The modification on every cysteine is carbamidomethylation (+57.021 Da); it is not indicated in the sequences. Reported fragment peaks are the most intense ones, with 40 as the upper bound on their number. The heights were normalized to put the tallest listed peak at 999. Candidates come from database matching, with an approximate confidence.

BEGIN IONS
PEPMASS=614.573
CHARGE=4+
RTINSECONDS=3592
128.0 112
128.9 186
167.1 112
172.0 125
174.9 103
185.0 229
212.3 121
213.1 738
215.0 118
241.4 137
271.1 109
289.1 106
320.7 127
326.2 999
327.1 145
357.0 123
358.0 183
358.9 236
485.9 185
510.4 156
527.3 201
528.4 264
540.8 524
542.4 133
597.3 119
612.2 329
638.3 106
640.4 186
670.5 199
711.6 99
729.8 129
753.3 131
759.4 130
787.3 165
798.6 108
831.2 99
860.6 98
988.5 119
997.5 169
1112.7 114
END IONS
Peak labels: 271.1 -> y_4++, 320.7 -> b_5++, 527.3 -> b_4, 612.2 -> y_5, 640.4 -> b_5, 670.5 -> b_11++, 729.8 -> y_12++, 759.4 -> y_6, 787.3 -> y_13++, 798.6 -> b_13++, 988.5 -> y_8, 997.5 -> b_8, 1112.7 -> b_9
Putative peptide: QLREILEDDKVQQTFAHTQR (firm)
PTMs: none
Matched intensity: 27%
Bond coverage: 11 of 19
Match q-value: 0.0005
Protein: Laminin subunit beta-1b precursor (lamb1b, F1REL9)
Protein positions: 1215-1234
Order not fixed by the main ion series: Q1-E4, L6-E7, K10-V11, H17-R20

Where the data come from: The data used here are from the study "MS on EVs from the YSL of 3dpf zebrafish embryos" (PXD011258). Organism: Danio rerio. Proteolysis: trypsin. MS instrument: LTQ Orbitrap | fragmentation: HCD. Fragments were measured at unit resolution, so match them within 0.5 m/z.